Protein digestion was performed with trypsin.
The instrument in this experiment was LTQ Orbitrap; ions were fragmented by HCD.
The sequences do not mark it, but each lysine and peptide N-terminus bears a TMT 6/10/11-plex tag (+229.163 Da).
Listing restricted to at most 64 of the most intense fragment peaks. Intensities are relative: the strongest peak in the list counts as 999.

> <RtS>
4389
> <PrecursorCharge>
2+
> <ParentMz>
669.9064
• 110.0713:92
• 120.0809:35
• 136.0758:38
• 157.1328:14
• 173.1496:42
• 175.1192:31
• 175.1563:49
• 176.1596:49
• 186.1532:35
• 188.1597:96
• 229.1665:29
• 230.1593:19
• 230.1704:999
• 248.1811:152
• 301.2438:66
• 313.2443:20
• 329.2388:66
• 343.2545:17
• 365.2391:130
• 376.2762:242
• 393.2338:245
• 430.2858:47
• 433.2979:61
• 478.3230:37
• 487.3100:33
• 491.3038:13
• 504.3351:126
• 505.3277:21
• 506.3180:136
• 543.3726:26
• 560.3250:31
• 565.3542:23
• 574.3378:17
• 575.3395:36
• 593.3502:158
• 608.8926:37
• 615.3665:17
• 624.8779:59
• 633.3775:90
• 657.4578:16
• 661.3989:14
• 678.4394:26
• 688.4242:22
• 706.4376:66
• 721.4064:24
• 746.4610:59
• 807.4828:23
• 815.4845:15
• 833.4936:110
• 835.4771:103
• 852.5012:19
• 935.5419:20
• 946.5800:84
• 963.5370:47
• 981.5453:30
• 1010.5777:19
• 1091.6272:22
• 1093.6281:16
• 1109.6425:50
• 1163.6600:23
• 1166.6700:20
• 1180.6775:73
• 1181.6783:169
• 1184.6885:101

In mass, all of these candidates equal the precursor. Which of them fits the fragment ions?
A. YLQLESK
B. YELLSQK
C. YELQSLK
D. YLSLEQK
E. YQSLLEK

Answer: D
Matching the b and y ions to the spectrum gives 6 for A, 6 for B, 4 for C, 12 for D and 6 for E.

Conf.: 99%
Assignments:
376.2762 → y1
504.3351 → y2
633.3775 → y3
746.4610 → y4
833.4936 → y5
946.5800 → y6
393.2338 → b1
506.3180 → b2
593.3502 → b3
706.4376 → b4
835.4771 → b5
963.5370 → b6
487.3100 → y2-NH3
615.3665 → y3-H2O
815.4845 → y5-H2O
575.3395 → b3-H2O
688.4242 → b4-H2O
365.2391 → a1
478.3230 → a2
565.3542 → a3
678.4394 → a4
807.4828 → a5
935.5419 → a6
661.3989 → p-NH3^2+
136.0758 → imm(Y)
230.1704 → tag ion